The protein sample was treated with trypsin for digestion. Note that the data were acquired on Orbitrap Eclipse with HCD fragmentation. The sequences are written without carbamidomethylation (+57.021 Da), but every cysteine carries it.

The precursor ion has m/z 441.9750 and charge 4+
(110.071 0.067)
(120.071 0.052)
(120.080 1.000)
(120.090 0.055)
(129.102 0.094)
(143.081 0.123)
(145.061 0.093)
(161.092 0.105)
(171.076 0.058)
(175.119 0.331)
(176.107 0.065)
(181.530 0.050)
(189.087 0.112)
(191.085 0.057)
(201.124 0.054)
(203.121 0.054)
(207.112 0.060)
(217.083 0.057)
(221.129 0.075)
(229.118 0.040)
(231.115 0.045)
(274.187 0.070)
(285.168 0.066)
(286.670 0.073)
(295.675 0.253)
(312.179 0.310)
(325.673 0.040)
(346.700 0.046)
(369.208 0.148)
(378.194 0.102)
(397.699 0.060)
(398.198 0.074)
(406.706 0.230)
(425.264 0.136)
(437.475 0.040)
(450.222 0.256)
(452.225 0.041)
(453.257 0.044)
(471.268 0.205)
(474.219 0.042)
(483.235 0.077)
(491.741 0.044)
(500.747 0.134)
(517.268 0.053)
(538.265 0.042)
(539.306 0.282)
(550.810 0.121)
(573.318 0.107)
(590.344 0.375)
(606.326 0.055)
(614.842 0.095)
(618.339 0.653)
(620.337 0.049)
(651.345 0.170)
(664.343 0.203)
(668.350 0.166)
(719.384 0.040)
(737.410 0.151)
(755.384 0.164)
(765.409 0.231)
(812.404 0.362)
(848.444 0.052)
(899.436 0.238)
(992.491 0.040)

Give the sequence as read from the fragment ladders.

The uncharged mass of the precursor at m/z 441.9750 (4+) is 1763.871 Da.

y series read C-terminus first; origin at water plus a proton (19.018):
y1 175.119: +156.101 = R
y2 312.179: +137.060 = H
y3 425.264: +113.085 = L/I
y4 539.306: +114.042 = N
y5 668.350: +129.044 = E
y6 755.384: +87.034 = S
y7 812.404: +57.020 = G
y8 899.436: +87.032 = S
What remains between the final y ion and the whole peptide (MH+)? 865.44 = an unassigned stretch

b series | from N-terminus | start H+ (1.007):
b 285.168: +284.161 = possibly Q + R
b 471.268: +186.100 = possibly S + V
b 618.339: +147.071 = F
b 765.409: +147.070 = F

b 765.409 plus y 899.436 differs from the neutral mass plus two protons by 101.04 = T

Result: (284.161 Da)(186.100 Da)FFTSGSENLHR, incomplete where a mass is shown. Read L as L or I.

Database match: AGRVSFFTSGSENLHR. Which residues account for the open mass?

284.161: AGR, 284.160 by calculation
186.100: VS, 186.100 by calculation
Total: 1763.870 Da calculated, 1763.871 Da from the precursor.

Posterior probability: 99%
Peak assignments: y1 175.119 | y2 312.179 | y3 425.264 | y4 539.306 | y5 668.350 | y6 755.384 | y6++ 378.194 | y7 812.404 | y7++ 406.706 | y8 899.436 | y8++ 450.222 | y9++ 500.747 | b3 285.168 | b5 471.268 | b6 618.339 | b7 765.409 | y5-H2O++ 325.673 | y7-H2O++ 397.699 | y9-H2O++ 491.741 | b5-H2O 453.257 | b8-H2O 848.444 | b10-H2O 992.491 | a6 590.344 | a7 737.410 | parent-H2O++++ 437.475 | int. SG 145.061 | int. TS-CO 161.092 | int. TS-H2O 171.076 | int. TS 189.087 | int. SE 217.083 | imm(H) 110.071 | imm(F) 120.080